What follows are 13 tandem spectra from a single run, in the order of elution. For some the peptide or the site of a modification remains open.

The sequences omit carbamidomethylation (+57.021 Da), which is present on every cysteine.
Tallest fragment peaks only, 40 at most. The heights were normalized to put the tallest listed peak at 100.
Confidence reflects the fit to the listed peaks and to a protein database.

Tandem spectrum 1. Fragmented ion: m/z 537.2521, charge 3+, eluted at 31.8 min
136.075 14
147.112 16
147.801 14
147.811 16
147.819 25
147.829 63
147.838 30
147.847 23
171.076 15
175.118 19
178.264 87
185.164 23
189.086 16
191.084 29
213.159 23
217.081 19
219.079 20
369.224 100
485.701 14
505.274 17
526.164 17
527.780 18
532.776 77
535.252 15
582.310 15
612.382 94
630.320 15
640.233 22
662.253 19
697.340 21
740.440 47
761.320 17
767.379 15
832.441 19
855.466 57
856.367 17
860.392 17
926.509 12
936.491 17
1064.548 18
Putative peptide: TDDDVPSLHSEPAAR
P(correct): 0.90
Theoretical neutral mass: 1608.7380 Da
Bonds covered: 6 of 14
Source protein: Metabotropic glutamate receptor 5 (GRM5, A0A096MW30)
Residues the ladder does not order: T1-D2, P6-L8, S10-A14
Assignments: y1 (175.118); a2 (189.086); b2 (217.081); y10(2+) (532.776); y11(2+) (582.310); y6 (630.320); y13(2+) (697.340); y7 (767.379); y10 (1064.548)
Likely also present: M(+15.99)ADGAPLAGVR/2 at m/z 537.27, with b2 (219.079); y6 (612.382); y8 (740.440); y9 (855.466); y10 (926.509)

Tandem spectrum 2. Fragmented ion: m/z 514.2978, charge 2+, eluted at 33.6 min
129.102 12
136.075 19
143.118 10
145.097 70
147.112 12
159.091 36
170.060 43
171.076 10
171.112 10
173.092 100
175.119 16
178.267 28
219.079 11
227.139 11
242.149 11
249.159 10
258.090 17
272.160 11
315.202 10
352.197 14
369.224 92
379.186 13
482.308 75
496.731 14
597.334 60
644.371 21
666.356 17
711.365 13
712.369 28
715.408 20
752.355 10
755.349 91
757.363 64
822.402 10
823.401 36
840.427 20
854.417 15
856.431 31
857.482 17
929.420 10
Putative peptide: VAAAAGLAVER
P(correct): 0.90
Theoretical neutral mass: 1026.5822 Da
Bonds covered: 5 of 10
Source protein: Synaptotagmin-7 (SYT7, A0A096MPA7)
Residues the ladder does not order: V1-A2, G6-E10
Assignments: a2 (143.118); b2 (171.112); y1 (175.119); b3 (242.149); y6 (644.371); y7 (715.408); y9 (857.482)
Likely also present: TAVCDIPPR/2 at m/z 514.76, with b2 (173.092); b3 (272.160); y3 (369.224); y4 (482.308); y5 (597.334); y6 (757.363); y7 (856.431)

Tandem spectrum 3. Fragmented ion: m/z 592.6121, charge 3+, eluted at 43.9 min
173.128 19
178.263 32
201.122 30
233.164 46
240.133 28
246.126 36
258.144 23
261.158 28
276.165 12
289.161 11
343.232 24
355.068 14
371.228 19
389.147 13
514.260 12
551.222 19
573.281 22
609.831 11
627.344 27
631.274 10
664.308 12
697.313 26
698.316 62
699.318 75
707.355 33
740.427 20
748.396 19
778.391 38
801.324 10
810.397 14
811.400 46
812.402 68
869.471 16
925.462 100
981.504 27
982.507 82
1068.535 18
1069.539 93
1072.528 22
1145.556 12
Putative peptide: CIDLEPDNATTYVHK
P(correct): 0.60
Assignments: a2 (246.126); b3 (389.147); y10(2+) (573.281); b5 (631.274); y6 (748.396); y10 (1145.556)
Likely also present: IREDILENQLM(+15.99)DNR/3 at m/z 592.30, with y2 (289.161); b4 (514.260); y4 (551.222); b5 (627.344); y5 (664.308); b6 (740.427); b7 (869.471)

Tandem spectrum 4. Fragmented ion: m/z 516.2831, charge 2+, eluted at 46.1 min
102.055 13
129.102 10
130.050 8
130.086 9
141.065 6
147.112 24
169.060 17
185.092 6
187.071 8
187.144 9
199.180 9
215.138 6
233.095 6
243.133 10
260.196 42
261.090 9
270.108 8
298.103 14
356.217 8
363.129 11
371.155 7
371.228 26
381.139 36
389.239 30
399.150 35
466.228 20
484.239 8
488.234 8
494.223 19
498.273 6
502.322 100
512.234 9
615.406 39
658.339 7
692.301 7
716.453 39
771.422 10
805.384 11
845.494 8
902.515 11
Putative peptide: EGETIIELK
P(correct): 0.99
Theoretical neutral mass: 1030.5546 Da
Bonds covered: 8 of 8
Source protein: Leukocyte surface antigen CD47 (CD47, A0A096NQZ6)
Residues the ladder does not order: none
Assignments: a1 (102.055); y1-18 (129.102); y1-17 (130.086); y1 (147.112); b2-18 (169.060); b2 (187.071); internal-TI-28 (187.144); internal-TI (215.138); internal-IE (243.133); y2 (260.196); b3-18 (298.103); internal-IIE (356.217); y3-18 (371.228); y3 (389.239); b4-18 (399.150); y4 (502.322); b5-18 (512.234); y5 (615.406); y6 (716.453); y7 (845.494); y8 (902.515)

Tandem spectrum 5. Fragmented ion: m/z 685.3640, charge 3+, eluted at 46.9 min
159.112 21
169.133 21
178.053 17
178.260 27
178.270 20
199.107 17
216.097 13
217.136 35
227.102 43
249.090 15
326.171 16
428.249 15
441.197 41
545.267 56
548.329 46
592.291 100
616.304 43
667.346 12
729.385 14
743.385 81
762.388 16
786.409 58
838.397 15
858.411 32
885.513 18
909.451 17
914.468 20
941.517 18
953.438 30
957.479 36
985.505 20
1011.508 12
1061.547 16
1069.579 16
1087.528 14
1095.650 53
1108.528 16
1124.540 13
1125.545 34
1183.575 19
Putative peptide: VGSSMRPLLQAQGLAPSGER
P(correct): 0.90
Theoretical neutral mass: 2053.0739 Da
Bonds covered: 7 of 19
Source protein: Protein bassoon (A0A096NDF4)
Residues the ladder does not order: V1-L9, P16-R20
Assignments: y4-17(2+) (216.097); y5 (545.267); y6 (616.304); y7 (729.385); y8 (786.409); y9 (914.468); b9 (941.517); y10 (985.505); b10 (1069.579)

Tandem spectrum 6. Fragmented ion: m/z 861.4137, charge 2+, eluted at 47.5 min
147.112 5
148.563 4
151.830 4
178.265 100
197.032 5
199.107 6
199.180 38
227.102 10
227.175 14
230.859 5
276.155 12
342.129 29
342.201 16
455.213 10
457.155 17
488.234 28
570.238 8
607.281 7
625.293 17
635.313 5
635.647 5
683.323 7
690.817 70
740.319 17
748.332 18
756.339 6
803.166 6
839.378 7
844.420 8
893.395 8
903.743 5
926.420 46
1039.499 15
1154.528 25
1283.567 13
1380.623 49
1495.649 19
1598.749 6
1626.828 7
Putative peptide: LLDPEDISVDHPDEK
P(correct): 0.99
Theoretical neutral mass: 1720.8156 Da
Bonds covered: 11 of 14
Source protein: Spectrin beta chain (SPTBN1, A0A2I3M122)
Residues the ladder does not order: S8-V9, P12-D13
Assignments: y1 (147.112); internal-PE-28 (199.107); a2 (199.180); internal-PE (227.102); b2 (227.175); y2 (276.155); internal-DPE (342.129); b3 (342.201); internal-LDPE (455.213); internal-DPED (457.155); y4 (488.234); y5-18 (607.281); y5 (625.293); b6 (683.323); y12(2+) (690.817); y6 (740.319); y13(2+) (748.332); y8 (926.420); y9 (1039.499); y10 (1154.528); y11 (1283.567); y12 (1380.623); y13 (1495.649)

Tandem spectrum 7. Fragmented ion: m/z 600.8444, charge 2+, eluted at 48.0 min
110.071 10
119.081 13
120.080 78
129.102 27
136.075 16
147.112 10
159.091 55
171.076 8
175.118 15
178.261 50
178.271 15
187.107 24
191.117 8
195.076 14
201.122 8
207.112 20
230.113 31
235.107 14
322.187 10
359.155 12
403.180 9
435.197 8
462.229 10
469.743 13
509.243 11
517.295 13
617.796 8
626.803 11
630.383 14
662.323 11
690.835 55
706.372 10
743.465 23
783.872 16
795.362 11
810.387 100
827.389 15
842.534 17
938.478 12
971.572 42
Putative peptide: TQEVLLAVAEK
P(correct): 0.99
Theoretical neutral mass: 1199.6762 Da
Bonds covered: 6 of 10
Source protein: A-kinase anchoring protein 12 (AKAP12, A0A2I3LMR5)
Residues the ladder does not order: T1-Q2, A7-E10
Assignments: y1-18 (129.102); y1 (147.112); b2 (230.113); b3 (359.155); y5 (517.295); y6 (630.383); y7 (743.465); y8 (842.534); y9 (971.572)

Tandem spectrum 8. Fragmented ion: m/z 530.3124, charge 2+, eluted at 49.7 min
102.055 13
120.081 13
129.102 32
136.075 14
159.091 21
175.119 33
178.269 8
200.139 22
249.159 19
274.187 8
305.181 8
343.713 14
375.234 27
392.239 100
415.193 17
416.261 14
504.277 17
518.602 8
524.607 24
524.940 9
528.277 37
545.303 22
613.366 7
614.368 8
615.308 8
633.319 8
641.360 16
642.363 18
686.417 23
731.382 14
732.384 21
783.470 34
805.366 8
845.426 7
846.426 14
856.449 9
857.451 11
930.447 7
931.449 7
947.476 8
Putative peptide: LYPPLSTIR
P(correct): 0.90
Theoretical neutral mass: 1058.6124 Da
Bonds covered: 3 of 8
Source protein: Malic enzyme (ME3, A0A096MYA2)
Residues the ladder does not order: L1-Y2, P4-I8
Assignments: imm(Y) (136.075); y1 (175.119); a2 (249.159); y6(2+) (343.713); y7(2+) (392.239); y6 (686.417); y7 (783.470)

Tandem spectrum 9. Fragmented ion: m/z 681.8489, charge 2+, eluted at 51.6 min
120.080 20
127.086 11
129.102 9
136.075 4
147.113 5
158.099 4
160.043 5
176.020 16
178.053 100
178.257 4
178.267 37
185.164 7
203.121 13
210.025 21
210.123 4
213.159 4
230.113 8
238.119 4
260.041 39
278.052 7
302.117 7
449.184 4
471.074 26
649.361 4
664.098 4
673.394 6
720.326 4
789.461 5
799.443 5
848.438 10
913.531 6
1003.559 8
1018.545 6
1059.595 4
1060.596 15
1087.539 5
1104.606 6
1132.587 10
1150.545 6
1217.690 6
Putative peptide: MVNGLEDSIGLSK
P(correct): 0.90
Theoretical neutral mass: 1361.6861 Da
Bonds covered: 4 of 12
Source protein: Leucine-rich PPR motif-containing protein, mitochondrial (LRPPRC, A0A096N260)
Residues the ladder does not order: M1-V2, G4-L5, E6-S12
Assignments: y1-18 (129.102); y1 (147.113); a2 (203.121); y8 (848.438); y10 (1018.545); y11 (1132.587)

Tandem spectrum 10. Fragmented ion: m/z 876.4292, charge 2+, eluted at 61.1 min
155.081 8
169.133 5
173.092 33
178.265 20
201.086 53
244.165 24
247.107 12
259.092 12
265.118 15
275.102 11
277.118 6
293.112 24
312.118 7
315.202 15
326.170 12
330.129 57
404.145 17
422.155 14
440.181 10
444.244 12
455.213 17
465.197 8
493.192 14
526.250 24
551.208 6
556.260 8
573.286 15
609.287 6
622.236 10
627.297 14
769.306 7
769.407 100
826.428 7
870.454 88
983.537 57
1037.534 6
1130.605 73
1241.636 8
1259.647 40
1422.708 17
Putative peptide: AEEYEFLTPVEEAPK
P(correct): 0.90
Theoretical neutral mass: 1750.8301 Da
Bonds covered: 11 of 14
Residues the ladder does not order: A1-E2, P9-V10, P14-K15
Assignments: a2 (173.092); b2 (201.086); y2 (244.165); internal-EE (259.092); internal-EY-28 (265.118); internal-EY-18 (275.102); internal-EF (277.118); internal-EY (293.112); b3-18 (312.118); y3 (315.202); internal-PVE (326.170); b3 (330.129); internal-EEY-18 (404.145); internal-EEY (422.155); internal-YEF (440.181); y4 (444.244); internal-PVEE (455.213); a4 (465.197); b4 (493.192); internal-PVEEA (526.250); y5-17 (556.260); y5 (573.286); b5 (622.236); b6 (769.306); y7 (769.407); y8 (870.454); y9 (983.537); y10 (1130.605); y11-18 (1241.636); y11 (1259.647); y12 (1422.708)

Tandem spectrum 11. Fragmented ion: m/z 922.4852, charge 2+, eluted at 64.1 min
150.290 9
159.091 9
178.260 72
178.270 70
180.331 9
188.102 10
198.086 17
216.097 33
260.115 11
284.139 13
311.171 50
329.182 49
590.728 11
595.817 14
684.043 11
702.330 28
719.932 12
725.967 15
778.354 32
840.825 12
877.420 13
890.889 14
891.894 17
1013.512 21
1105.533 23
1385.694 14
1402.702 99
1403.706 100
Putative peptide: NTILPTVDLVSQETGEK
P(correct): 0.90
Theoretical neutral mass: 1842.9575 Da
Bonds covered: 6 of 16
Source protein: non-specific serine/threonine protein kinase (SLK, A0A2I3LXY2)
Residues the ladder does not order: N1-T2, P5-V7, D8-L9, S11-K17
Assignments: a2 (188.102); b2-18 (198.086); b2 (216.097); b3-18 (311.171); b3 (329.182); y7 (778.354); y8 (877.420); y10 (1105.533); y13 (1402.702); y13 M+1 (1403.706)

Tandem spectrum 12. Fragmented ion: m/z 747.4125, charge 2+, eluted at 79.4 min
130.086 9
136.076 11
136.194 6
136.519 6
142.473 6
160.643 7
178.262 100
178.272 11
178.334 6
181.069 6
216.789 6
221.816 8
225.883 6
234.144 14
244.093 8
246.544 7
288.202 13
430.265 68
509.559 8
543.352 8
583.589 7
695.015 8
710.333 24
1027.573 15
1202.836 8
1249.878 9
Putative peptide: (-17.03)-QILENELQIPVSK
P(correct): 0.90
Theoretical neutral mass: 1492.8137 Da
Bonds covered: 5 of 12
Source protein: FAS-associated factor 1 (FAF1, A0A2I3LKV7)
Residues the ladder does not order: Q1-E4, N5-E6, L7-Q8, P10-V11, S12-K13
Assignments: y1-17 (130.086); y2 (234.144); y4 (430.265); y5 (543.352); b6 (710.333); y9 (1027.573)

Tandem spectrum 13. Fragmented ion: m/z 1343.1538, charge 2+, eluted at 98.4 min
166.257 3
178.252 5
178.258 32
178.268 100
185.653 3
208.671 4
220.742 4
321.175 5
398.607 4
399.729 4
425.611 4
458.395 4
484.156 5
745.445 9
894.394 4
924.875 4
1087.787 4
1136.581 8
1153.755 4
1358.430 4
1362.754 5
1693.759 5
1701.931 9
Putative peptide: ETETFSDSSPIEIIDEFPTLISSK
P(correct): 0.60
Assignments: y3 (321.175); y7 (745.445); y10 (1136.581); y12 (1362.754); y15 (1701.931)

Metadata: Sample conditions: organism: Papio (baboon). Enzyme: trypsin. Mass spectrometer: Orbitrap Fusion Lumos. Fragmentation method: HCD.